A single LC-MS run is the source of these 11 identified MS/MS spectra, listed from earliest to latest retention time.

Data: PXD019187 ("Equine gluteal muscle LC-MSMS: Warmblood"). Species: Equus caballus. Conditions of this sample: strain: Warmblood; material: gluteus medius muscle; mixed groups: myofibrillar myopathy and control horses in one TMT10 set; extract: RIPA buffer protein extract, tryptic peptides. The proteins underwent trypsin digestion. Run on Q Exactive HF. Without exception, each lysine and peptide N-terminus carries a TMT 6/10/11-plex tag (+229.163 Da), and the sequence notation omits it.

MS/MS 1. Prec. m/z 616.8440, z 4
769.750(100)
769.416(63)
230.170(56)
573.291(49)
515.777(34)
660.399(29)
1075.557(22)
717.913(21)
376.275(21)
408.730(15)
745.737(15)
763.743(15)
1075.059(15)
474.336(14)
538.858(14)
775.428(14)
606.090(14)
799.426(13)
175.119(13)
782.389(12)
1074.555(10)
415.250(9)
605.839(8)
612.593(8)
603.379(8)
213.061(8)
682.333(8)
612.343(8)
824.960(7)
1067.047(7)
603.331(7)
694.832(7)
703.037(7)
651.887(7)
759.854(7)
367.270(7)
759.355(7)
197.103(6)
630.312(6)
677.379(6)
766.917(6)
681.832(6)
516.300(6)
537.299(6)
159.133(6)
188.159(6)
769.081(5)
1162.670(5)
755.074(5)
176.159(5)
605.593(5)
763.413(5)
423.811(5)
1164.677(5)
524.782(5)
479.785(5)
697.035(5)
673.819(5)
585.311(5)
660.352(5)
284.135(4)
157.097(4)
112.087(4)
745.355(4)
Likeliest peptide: GQTSGRVDDNEETIKK (99%)
Monoisotopic mass: 2463.3538 Da
Bond coverage: 14 of 15
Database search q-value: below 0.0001
Assigned peaks: 112.087 [imm. R-NH3]; 230.170 [intact tag]; 367.270 [y2(2+)]; 376.275 [y1]; 408.730 [b6(2+)]; 415.250 [b2]; 423.811 [y3(2+)]; 474.336 [y4(2+)]; 515.777 [b8(2+)]; 516.300 [b3]; 538.858 [y5(2+)]; 573.291 [b9(2+)]; 603.331 [b4]; 603.379 [y6(2+)]; 612.343 [parent-H2O(4+)]; 612.593 [parent-NH3(4+)]; 630.312 [b10(2+)]; 651.887 [y7-NH3(2+)]; 660.352 [b5]; 660.399 [y7(2+)]; 694.832 [b11(2+)]; 697.035 [b15(3+)]; 717.913 [y8(2+)]; 759.355 [b12(2+)]; 759.854 [b12(2+) 13C]; 766.917 [y9-NH3(2+)]; 775.428 [y9(2+)]; 799.426 [b6-NH3]; 824.960 [y10(2+)]

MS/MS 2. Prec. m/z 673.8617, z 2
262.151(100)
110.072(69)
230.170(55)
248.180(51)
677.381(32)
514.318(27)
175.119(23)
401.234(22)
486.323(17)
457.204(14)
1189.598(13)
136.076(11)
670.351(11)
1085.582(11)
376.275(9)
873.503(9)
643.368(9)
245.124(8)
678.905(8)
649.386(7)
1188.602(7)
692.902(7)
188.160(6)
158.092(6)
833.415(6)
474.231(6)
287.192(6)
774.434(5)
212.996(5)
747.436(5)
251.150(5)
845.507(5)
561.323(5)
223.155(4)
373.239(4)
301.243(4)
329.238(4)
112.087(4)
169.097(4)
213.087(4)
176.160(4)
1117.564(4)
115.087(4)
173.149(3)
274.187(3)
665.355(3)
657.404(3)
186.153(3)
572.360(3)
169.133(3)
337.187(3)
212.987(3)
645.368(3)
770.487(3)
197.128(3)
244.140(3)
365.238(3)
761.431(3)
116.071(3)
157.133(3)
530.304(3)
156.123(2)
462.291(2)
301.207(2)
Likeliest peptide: GNIYPVPDSR (99%)
Monoisotopic mass: 1345.7193 Da
Bond coverage: 8 of 9
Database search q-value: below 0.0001
Taxon: Equus caballus
Assigned peaks: 112.087 [imm. R-NH3]; 136.076 [imm. Y]; 158.092 [y1-NH3]; 169.133 [PV-CO internal]; 175.119 [y1]; 197.128 [PV internal]; 213.087 [PD internal]; 230.170 [intact tag]; 244.140 [y2-H2O]; 245.124 [y2-NH3]; 262.151 [y2]; 287.192 [b1]; 373.239 [a2]; 401.234 [b2]; 457.204 [y4-NH3]; 474.231 [y4]; 486.323 [a3]; 514.318 [b3]; 649.386 [a4]; 665.355 [parent-NH3(2+)]; 670.351 [y6]; 677.381 [b4]; 774.434 [b5]; 833.415 [y7]; 845.507 [a6]; 873.503 [b6]; 1085.582 [b8]

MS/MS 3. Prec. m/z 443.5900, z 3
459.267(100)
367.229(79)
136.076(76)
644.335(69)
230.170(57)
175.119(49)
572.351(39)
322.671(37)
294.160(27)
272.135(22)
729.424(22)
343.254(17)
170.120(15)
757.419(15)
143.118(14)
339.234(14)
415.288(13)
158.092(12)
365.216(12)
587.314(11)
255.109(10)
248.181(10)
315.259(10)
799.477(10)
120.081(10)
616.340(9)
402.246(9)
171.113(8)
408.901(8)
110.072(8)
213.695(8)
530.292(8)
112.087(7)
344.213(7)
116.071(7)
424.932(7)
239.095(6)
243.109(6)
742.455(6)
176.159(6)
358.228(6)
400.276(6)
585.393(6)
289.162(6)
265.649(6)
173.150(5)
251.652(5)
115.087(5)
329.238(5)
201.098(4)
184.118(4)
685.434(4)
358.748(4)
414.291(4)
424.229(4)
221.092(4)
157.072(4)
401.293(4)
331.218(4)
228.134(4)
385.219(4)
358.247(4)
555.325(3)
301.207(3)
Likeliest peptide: HYGGLIGLNR (99%)
Monoisotopic mass: 1327.7564 Da
Bond coverage: 9 of 9
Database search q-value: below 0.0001
Assigned peaks: 110.072 [imm. H]; 112.087 [imm. R-NH3]; 136.076 [imm. Y]; 143.118 [GL-CO internal]; 158.092 [y1-NH3]; 171.113 [GL internal]; 175.119 [y1]; 184.118 [b1(2+)]; 221.092 [YG internal]; 228.134 [LN internal]; 230.170 [intact tag]; 265.649 [b2(2+)]; 272.135 [y2-NH3]; 289.162 [y2]; 294.160 [b3(2+)]; 322.671 [b4(2+)]; 339.234 [a1]; 367.229 [b1]; 385.219 [y3-NH3]; 402.246 [y3]; 459.267 [y4]; 530.292 [b2]; 555.325 [y5-NH3]; 572.351 [y5]; 587.314 [b3]; 616.340 [a4]; 644.335 [b4]; 685.434 [y6]; 729.424 [a5]; 742.455 [y7]; 757.419 [b5]; 799.477 [y8]

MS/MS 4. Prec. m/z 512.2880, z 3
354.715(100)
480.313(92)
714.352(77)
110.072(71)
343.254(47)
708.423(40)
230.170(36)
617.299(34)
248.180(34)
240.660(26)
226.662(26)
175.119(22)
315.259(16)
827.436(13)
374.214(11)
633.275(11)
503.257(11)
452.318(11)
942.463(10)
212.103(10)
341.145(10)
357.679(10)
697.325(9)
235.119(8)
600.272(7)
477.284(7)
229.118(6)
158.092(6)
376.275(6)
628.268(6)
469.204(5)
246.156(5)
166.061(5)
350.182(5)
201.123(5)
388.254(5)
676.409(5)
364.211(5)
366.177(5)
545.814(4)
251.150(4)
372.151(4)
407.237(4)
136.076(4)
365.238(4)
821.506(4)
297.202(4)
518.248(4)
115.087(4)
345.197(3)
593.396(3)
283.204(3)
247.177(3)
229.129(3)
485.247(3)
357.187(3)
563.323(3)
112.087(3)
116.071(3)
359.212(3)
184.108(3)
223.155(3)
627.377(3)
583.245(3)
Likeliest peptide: IHIDLPNEQAR (99%)
Monoisotopic mass: 1533.8466 Da
Bond coverage: 10 of 10
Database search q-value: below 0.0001
Assigned peaks: 110.072 [imm. H]; 112.087 [imm. R-NH3]; 158.092 [y1-NH3]; 175.119 [y1]; 184.108 [PN-CO internal]; 201.123 [ID-CO internal]; 212.103 [PN internal]; 223.155 [HI-CO internal]; 229.118 [ID internal]; 229.129 [y2-NH3]; 230.170 [intact tag]; 240.660 [b2(2+)]; 246.156 [y2]; 251.150 [HI internal]; 297.202 [b3(2+)]; 315.259 [a1]; 341.145 [PNE internal]; 343.254 [b1]; 354.715 [b4(2+)]; 357.187 [y3-NH3]; 357.679 [y6(2+)]; 366.177 [HID internal]; 372.151 [NEQ internal]; 374.214 [y3]; 452.318 [a2]; 469.204 [PNEQ internal]; 480.313 [b2]; 485.247 [y4-H2O]; 503.257 [y4]; 593.396 [b3]; 600.272 [y5-NH3]; 617.299 [y5]; 697.325 [y6-NH3]; 708.423 [b4]; 714.352 [y6]; 821.506 [b5]; 827.436 [y7]; 942.463 [y8]

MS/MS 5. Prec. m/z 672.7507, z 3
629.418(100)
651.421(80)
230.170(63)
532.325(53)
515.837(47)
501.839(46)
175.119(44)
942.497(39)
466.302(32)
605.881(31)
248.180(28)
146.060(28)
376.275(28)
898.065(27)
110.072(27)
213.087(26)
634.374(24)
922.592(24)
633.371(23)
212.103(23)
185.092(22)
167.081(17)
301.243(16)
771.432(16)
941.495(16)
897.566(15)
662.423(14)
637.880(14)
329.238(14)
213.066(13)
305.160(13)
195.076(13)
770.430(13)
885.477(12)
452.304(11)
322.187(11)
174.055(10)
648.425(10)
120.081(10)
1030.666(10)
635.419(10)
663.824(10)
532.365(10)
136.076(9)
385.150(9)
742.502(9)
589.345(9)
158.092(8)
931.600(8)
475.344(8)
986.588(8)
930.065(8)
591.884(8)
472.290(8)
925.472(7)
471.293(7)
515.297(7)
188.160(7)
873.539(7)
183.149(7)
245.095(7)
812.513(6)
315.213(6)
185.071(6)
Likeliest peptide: VGSTKVPM(ox)IPGVK (99%)
Monoisotopic mass: 2015.2422 Da
Bond coverage: 8 of 12
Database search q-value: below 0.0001
Taxon: Equus caballus
Assigned peaks: 230.170 [intact tag]; 301.243 [a1]; 315.213 [y4(2+)]; 329.238 [b1]; 376.275 [y1]; 466.302 [b5(2+)]; 475.344 [y2]; 515.837 [b6(2+)]; 532.365 [y3]; 629.418 [y4]; 637.880 [b8(2+)]; 651.421 [parent-CH4SO(3+)]; 742.502 [y5]; 922.592 [y7-CH4SO]; 931.600 [b5]; 986.588 [y7]; 1030.666 [b6]

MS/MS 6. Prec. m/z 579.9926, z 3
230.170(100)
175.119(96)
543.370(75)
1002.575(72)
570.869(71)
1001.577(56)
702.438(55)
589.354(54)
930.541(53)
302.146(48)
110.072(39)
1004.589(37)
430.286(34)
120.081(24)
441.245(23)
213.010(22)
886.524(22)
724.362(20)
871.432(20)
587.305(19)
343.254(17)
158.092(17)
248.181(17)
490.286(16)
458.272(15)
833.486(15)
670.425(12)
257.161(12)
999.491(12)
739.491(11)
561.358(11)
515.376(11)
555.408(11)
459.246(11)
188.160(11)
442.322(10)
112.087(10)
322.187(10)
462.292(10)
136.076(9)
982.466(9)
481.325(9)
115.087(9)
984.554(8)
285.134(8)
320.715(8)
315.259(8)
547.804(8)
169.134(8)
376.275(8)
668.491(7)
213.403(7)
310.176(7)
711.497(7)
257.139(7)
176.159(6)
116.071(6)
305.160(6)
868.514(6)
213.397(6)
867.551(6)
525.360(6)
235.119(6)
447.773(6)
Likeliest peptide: LSLPVQFHQHFR (99%)
Monoisotopic mass: 1736.9677 Da
Bond coverage: 10 of 11
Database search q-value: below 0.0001
Taxon: Equus caballus
Assigned peaks: 110.072 [imm. H]; 112.087 [imm. R-NH3]; 120.081 [imm. F]; 158.092 [y1-NH3]; 175.119 [y1]; 230.170 [intact tag]; 305.160 [y2-NH3]; 315.259 [a1]; 322.187 [y2]; 343.254 [b1]; 430.286 [b2]; 459.246 [y3]; 515.376 [a3]; 525.360 [b3-H2O]; 543.370 [b3]; 587.305 [y4]; 711.497 [a5]; 724.362 [y5]; 739.491 [b5]; 867.551 [b6]; 871.432 [y6]; 982.466 [y7-NH3]; 999.491 [y7]

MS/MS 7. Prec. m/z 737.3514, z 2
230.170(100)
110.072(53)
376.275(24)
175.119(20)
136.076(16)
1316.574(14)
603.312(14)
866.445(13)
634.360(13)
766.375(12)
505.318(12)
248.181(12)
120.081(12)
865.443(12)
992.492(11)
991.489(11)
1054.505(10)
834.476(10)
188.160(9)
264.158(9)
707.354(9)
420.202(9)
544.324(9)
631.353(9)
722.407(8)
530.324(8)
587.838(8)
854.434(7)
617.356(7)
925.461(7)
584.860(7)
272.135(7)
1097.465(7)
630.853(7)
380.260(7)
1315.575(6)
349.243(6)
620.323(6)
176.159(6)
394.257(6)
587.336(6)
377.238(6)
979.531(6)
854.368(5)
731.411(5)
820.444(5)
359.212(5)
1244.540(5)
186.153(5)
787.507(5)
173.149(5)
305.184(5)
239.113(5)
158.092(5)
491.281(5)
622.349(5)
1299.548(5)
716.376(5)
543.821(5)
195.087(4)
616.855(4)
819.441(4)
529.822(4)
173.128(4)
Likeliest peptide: FNESFAEMNR (99%)
Monoisotopic mass: 1472.6921 Da
Bond coverage: 7 of 9
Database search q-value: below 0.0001
Taxon: Equus caballus
Assigned peaks: 120.081 [imm. F]; 158.092 [y1-NH3]; 175.119 [y1]; 230.170 [intact tag]; 272.135 [y2-NH3]; 349.243 [a1]; 377.238 [b1]; 420.202 [y3]; 491.281 [b2]; 620.323 [b3]; 707.354 [b4]; 925.461 [b6]; 1054.505 [b7]; 1097.465 [y9]

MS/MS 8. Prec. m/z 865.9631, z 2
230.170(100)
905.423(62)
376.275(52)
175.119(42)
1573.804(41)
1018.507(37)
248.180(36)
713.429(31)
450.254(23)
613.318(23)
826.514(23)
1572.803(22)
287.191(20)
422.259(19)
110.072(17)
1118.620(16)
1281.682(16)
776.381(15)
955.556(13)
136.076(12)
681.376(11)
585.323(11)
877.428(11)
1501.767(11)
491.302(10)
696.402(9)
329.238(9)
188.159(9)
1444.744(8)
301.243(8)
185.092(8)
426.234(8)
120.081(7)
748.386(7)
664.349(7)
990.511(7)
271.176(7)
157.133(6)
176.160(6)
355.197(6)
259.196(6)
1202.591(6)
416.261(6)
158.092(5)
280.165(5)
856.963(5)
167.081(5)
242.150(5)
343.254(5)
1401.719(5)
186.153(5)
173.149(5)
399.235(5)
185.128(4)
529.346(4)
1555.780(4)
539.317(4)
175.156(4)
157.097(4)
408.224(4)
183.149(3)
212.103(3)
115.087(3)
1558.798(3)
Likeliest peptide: GYYYEIPSIGAIR (99%)
Monoisotopic mass: 1729.9242 Da
Bond coverage: 9 of 12
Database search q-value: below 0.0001
Taxon: Equus caballus
Assigned peaks: 136.076 [imm. Y]; 157.097 [PS-CO internal]; 157.133 [AI-CO internal]; 158.092 [y1-NH3]; 167.081 [PS-H2O internal]; 175.119 [y1]; 185.092 [PS internal]; 185.128 [AI internal]; 230.170 [intact tag]; 242.150 [IGA internal]; 259.196 [a1]; 271.176 [y2-NH3]; 287.191 [b1]; 355.197 [PSIG internal]; 399.235 [y4-NH3]; 416.261 [y4]; 422.259 [a2]; 426.234 [PSIGA internal]; 450.254 [b2]; 529.346 [y5]; 539.317 [PSIGAI internal]; 585.323 [a3]; 613.318 [b3]; 696.402 [y7-NH3]; 713.429 [y7]; 748.386 [a4]; 776.381 [b4]; 826.514 [y8]; 856.963 [parent-H2O(2+)]; 877.428 [a5]; 905.423 [b5]; 955.556 [y9]; 990.511 [a6]; 1018.507 [b6]; 1118.620 [y10]; 1202.591 [b8]; 1281.682 [y11]; 1444.744 [y12]

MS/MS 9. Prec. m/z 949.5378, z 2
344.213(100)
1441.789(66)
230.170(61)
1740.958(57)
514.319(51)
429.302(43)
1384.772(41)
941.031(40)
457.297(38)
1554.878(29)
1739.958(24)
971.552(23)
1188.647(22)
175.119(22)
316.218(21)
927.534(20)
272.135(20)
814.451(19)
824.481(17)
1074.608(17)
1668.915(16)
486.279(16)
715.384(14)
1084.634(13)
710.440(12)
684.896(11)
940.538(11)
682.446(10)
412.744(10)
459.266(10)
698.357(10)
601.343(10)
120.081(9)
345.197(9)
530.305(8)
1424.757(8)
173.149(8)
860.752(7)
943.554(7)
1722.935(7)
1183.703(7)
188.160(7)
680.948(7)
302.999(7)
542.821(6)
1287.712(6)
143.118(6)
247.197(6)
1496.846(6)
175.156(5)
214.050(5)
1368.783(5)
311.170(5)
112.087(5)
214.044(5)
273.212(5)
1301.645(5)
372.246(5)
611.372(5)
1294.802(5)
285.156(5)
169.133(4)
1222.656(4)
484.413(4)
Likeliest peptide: NLGPVNFLVNAAGINR (99%)
Monoisotopic mass: 1897.0737 Da
Bond coverage: 14 of 15
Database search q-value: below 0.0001
Taxon: Equus caballus
Assigned peaks: 112.087 [imm. R-NH3]; 120.081 [imm. F]; 175.119 [y1]; 230.170 [intact tag]; 272.135 [y2-NH3]; 285.156 [VNA internal]; 311.170 [PVN internal]; 316.218 [a1]; 344.213 [b1]; 429.302 [a2]; 457.297 [b2]; 459.266 [y4]; 514.319 [b3]; 530.305 [y5]; 601.343 [y6]; 611.372 [b4]; 682.446 [a5]; 698.357 [y7-NH3]; 710.440 [b5]; 715.384 [y7]; 814.451 [y8]; 824.481 [b6]; 927.534 [y9]; 940.538 [parent-H2O(2+)]; 941.031 [parent-NH3(2+)]; 943.554 [a7]; 971.552 [b7]; 1074.608 [y10]; 1084.634 [b8]; 1183.703 [b9]; 1188.647 [y11]; 1287.712 [y12]; 1368.783 [b11]; 1384.772 [y13]; 1424.757 [y14-NH3]; 1441.789 [y14]; 1496.846 [b13]; 1554.878 [y15]

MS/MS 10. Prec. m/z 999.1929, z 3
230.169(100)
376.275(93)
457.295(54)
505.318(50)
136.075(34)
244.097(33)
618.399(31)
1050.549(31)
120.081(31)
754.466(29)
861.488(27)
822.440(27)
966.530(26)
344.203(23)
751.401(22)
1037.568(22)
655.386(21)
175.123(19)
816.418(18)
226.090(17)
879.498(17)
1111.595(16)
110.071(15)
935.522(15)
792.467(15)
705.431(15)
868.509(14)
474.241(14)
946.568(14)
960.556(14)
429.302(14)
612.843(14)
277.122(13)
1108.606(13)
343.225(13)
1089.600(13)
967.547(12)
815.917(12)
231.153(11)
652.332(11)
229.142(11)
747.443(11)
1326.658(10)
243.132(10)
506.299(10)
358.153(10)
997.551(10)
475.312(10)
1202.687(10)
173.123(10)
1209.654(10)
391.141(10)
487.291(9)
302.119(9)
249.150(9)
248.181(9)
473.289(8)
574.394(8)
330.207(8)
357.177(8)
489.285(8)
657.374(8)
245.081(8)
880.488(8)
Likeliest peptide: NIPTVNENLENYYLEVNELEK (99%)
Monoisotopic mass: 2994.5592 Da
Bond coverage: 13 of 20
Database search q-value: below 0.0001
Assigned peaks: 136.075 [imm. Y]; 230.169 [intact tag]; 357.177 [ENL internal]; 376.275 [y1]; 429.302 [a2]; 457.295 [b2]; 505.318 [y2]; 618.399 [y3]; 747.443 [y4]; 754.466 [b5]; 861.488 [y5]; 868.509 [b6]; 960.556 [y6]; 997.551 [b7]; 1089.600 [y7]; 1111.595 [b8]; 1202.687 [y8]

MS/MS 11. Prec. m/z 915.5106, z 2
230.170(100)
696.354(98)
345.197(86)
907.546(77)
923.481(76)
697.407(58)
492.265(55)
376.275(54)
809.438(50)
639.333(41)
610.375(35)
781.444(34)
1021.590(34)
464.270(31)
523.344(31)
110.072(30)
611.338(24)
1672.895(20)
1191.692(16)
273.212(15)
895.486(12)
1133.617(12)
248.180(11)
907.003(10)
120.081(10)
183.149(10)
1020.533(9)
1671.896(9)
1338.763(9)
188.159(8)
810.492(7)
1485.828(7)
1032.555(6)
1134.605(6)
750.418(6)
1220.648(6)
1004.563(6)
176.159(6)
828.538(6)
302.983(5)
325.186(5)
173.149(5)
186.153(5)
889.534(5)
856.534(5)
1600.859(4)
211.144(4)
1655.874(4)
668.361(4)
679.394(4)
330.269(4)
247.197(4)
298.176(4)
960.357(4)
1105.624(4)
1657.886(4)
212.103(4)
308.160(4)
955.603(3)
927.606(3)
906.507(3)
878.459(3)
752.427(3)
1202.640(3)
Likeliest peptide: DFFGINPISSFK (99%)
Monoisotopic mass: 1829.0129 Da
Bond coverage: 11 of 11
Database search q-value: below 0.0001
Taxon: Equus caballus
Assigned peaks: 120.081 [imm. F]; 183.149 [PI-CO internal]; 211.144 [PI internal]; 212.103 [NP internal]; 230.170 [intact tag]; 298.176 [PIS internal]; 325.186 [INP internal]; 345.197 [b1]; 376.275 [y1]; 464.270 [a2]; 492.265 [b2]; 523.344 [y2]; 610.375 [y3]; 611.338 [a3]; 639.333 [b3]; 668.361 [a4]; 679.394 [y4-H2O]; 696.354 [b4]; 697.407 [y4]; 781.444 [a5]; 809.438 [b5]; 810.492 [y5]; 889.534 [y6-H2O]; 895.486 [a6]; 906.507 [parent-H2O(2+)]; 907.003 [parent-NH3(2+)]; 907.546 [y6]; 923.481 [b6]; 1004.563 [y7-NH3]; 1020.533 [b7]; 1021.590 [y7]; 1105.624 [a8]; 1133.617 [b8]; 1191.692 [y9]; 1202.640 [b9-H2O]; 1220.648 [b9]; 1338.763 [y10]; 1485.828 [y11]